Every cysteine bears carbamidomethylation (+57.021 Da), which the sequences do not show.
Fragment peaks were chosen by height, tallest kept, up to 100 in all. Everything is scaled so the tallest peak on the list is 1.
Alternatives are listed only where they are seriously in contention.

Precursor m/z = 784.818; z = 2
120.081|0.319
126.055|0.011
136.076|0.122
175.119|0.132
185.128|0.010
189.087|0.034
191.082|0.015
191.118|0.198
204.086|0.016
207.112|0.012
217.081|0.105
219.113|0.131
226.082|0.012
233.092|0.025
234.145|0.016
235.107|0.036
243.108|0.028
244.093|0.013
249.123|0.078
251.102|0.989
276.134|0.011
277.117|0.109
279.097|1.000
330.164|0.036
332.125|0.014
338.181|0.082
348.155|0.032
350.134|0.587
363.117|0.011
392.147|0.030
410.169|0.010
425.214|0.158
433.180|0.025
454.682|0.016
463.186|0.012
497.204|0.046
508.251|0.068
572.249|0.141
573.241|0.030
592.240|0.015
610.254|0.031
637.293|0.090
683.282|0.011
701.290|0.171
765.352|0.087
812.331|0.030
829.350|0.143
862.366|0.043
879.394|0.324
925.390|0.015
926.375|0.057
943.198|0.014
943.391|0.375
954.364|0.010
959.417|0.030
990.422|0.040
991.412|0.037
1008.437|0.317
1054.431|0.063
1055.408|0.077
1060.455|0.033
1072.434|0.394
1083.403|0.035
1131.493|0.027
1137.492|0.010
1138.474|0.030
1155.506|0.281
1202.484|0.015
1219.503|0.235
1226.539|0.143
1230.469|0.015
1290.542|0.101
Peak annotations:
175.119,y1
338.181,y2
425.214,y3
572.249,y4
701.290,y5
829.350,y6
943.391,y7
1072.434,y8
1219.503,y9
610.254,y9 2+
1290.542,y10
279.097,b2
350.134,b3
497.204,b4
508.251,y4-CH4SO
637.293,y5-CH4SO
683.282,y5-H2O
765.352,y6-CH4SO
812.331,y6-NH3
879.394,y7-CH4SO
925.390,y7-H2O
1008.437,y8-CH4SO
1054.431,y8-H2O
1055.408,y8-NH3
1155.506,y9-CH4SO
1202.484,y9-NH3
1226.539,y10-CH4SO
332.125,b3-H2O
251.102,a2
191.118,internal AF-CO
207.112,internal YA-CO
219.113,internal AF
226.082,internal EN-H2O
235.107,internal YA
243.108,internal NQ
244.093,internal EN
249.123,internal FE-CO
277.117,internal FE
348.155,internal AFE
120.081,imm. F
136.076,imm. Y
Call: DYAFENQEM[Oxidation]SYR (0.99)
Modified residues: oxidation on M9 | Molecular formula: C67H93N17O25S | Calculated monoisotopic mass: 1567.6249 Da | Matched intensity: 90% | Cleavages seen: 10 of 11 | Observed mass: 1567.621 Da

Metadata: Taxon: Aedes aegypti aegypti. Aedes aegypti females were injected with dsRNA against eggshell organizing factor 1 (EOF1) or a firefly luciferase control, then blood fed. Eggshells from mature follicles were isolated and their proteins compared by proteomics to find proteins changed by EOF1 knockdown. Experimental condition: material: eggshell from mature ovarian follicles; extract: 6 M guanidine hydrochloride extraction, gel band; time: 4 days after blood meal. Enzyme used for proteolysis: trypsin. Recorded on Q Exactive Plus.